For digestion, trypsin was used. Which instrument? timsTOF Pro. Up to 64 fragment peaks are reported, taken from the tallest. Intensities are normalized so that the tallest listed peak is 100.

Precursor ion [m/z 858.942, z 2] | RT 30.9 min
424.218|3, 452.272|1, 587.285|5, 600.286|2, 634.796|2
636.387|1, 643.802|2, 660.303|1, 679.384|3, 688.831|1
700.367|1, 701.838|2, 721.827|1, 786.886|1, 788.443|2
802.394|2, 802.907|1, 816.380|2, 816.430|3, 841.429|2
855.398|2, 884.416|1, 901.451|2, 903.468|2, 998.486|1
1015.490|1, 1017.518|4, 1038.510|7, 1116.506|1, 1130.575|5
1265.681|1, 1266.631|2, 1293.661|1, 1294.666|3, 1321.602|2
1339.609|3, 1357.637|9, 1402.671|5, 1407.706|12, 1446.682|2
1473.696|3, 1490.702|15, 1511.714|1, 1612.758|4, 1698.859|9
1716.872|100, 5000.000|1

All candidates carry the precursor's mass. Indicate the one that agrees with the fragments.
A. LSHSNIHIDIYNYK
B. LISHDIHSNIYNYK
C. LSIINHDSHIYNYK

The answer is B, LISHDIHSNIYNYK.

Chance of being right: 0.99
Fragment assignments:
| m/z | ion |
|---|---|
| 424.218 | y(3) |
| 587.285 | y(4) |
| 679.384 | b(6) |
| 700.367 | y(5) |
| 788.443 | a(7) |
| 802.394 | y(13)^2 |
| 816.430 | b(7) |
| 884.416 | y(7)-17 |
| 901.451 | y(7) |
| 903.468 | b(8) |
| 1017.518 | b(9) |
| 1038.510 | y(8) |
| 1130.575 | b(10) |
| 1266.631 | y(10) |
| 1293.661 | b(11) |
| 1407.706 | b(12) |
| 1473.696 | y(12)-17 |
| 1490.702 | y(12) |
| 1716.872 | p |